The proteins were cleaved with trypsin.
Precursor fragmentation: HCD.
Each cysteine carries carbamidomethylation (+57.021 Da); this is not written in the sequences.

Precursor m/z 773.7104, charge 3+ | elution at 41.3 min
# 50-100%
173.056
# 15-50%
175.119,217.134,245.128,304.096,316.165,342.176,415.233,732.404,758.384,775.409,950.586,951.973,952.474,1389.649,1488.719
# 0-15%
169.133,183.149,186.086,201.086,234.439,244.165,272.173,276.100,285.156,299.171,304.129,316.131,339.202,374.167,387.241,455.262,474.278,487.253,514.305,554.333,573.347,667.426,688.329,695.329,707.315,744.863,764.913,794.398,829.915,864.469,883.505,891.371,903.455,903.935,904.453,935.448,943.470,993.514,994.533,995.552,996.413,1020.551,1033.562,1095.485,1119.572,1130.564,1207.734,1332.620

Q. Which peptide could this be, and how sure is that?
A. (carb)-EMIPFAVVGSDHEYQVNGKR (99%)

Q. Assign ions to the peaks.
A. y(1) at 175.119, y(4) at 474.278, y(5) at 573.347, y(7) at 864.469, y(8) at 993.514, y(9) at 1130.564, y(11) at 1332.620, y(12) at 1389.649, y(12)^2+ at 695.329, y(13) at 1488.719, y(13)^2+ at 744.863, y(14)^2+ at 794.398, y(15)^2+ at 829.915, y(16)^2+ at 903.455, y(17)^2+ at 951.973, b(1) at 173.056, b(2) at 304.096, y(17)-NH3^2+ at 943.470, a(2) at 276.100, int. PF-CO at 217.134, int. PF at 245.128, int. PFA at 316.165, int. QVN at 342.176, int. PFAV at 415.233, int. PFAVV at 514.305, y(17)^2+ iso1 at 952.474

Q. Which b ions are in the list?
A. b1 and b2.

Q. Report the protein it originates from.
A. Septin-9 (SEPTIN9, Q9UHD8), residues 493 to 512.

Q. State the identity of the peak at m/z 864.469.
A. That's y(7) at m/z 864.469, in other words the last 7 residues (YQVNGKR), charge 1+.